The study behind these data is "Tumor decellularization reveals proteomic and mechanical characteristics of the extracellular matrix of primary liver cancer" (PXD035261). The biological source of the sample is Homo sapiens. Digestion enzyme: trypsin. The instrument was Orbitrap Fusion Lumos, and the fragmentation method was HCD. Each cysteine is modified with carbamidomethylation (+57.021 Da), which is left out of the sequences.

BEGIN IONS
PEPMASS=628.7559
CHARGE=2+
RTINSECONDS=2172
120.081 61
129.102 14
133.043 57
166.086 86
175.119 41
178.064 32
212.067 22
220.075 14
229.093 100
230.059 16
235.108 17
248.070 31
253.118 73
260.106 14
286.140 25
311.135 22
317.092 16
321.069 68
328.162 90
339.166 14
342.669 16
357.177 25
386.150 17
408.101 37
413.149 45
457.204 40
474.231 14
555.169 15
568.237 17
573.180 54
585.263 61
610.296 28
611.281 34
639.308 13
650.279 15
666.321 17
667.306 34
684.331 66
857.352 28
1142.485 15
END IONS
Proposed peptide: NNVEQVCCSF (confident, 99%)
Modifications: only the fixed ones
Precursor error: +0.9 ppm
Protein's organism: Homo sapiens
Measured neutral mass: 1255.497 Da
Specificity: one end was not made by the enzyme
Marked peaks:
  120.08 immonium F
  133.04 immonium C(cam)
  166.09 y1
  212.07 b2-NH3
  220.08 internal-CS-CO
  229.09 b2
  230.06 internal-CS-H2O
  235.11 y2-H2O
  248.07 internal-CS
  253.12 y2
  260.11 internal-VC
  311.14 b3-NH3
  321.07 internal-CC
  328.16 b3
  339.17 internal-VEQ-H2O
  357.18 internal-VEQ
  408.10 internal-CCS
  413.15 y3
  457.20 b4
  555.17 y4-H2O
  568.24 b5-NH3
  573.18 y4
  585.26 b5
  666.32 b6-H2O
  667.31 b6-NH3
  684.33 b6